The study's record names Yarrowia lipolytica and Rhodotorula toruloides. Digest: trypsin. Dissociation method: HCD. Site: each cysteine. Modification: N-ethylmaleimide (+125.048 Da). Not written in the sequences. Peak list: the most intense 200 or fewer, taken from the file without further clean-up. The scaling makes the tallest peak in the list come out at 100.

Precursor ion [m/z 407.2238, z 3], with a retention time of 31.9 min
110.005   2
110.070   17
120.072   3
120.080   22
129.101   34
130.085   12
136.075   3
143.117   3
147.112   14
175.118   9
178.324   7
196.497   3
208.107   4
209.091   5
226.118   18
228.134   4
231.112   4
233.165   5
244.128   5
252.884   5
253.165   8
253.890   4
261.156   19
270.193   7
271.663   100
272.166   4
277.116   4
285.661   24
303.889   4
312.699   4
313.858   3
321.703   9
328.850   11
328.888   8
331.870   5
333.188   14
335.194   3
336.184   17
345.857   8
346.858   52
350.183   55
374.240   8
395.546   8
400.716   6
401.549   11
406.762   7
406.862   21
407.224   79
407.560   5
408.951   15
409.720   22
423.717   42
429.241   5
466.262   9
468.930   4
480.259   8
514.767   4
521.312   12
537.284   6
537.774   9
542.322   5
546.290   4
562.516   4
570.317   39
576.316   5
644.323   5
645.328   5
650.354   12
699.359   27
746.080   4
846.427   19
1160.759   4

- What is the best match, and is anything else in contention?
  {"LRYHEFLNK": "99%"}

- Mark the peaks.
  * 110.070 = immonium H
* 120.080 = immonium F
* 129.101 = y1-H2O
* 130.085 = y1-NH3
* 136.075 = immonium Y
* 147.112 = y1
* 228.134 = int LN
* 244.128 = y2-NH3
* 253.165 = b2-NH3
* 261.156 = y2
* 270.193 = b2
* 285.661 = b4^2
* 350.183 = b5^2
* 374.240 = y3
* 401.549 = p-NH3^3
* 407.224 = p^3
* 407.560 = p^3+i
* 423.717 = b6^2
* 480.259 = b7^2
* 521.312 = y4
* 537.284 = b8^2
* 542.322 = a4
* 570.317 = b4
* 650.354 = y5
* 699.359 = b5
* 846.427 = b6

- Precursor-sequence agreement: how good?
  Calculation gives m/z 407.2243, hence an error of -1.1 ppm.

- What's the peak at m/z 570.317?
  Assignment for m/z 570.317: b4, i.e. the first 4 residues (LRYH), charge 1+.

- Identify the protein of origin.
  60S ribosomal protein l16 (Rt10032_c16g5625, A0A511KMK3, Rhodotorula toruloides), residues 71 to 79; the same sequence is also encoded elsewhere (other genes: 1).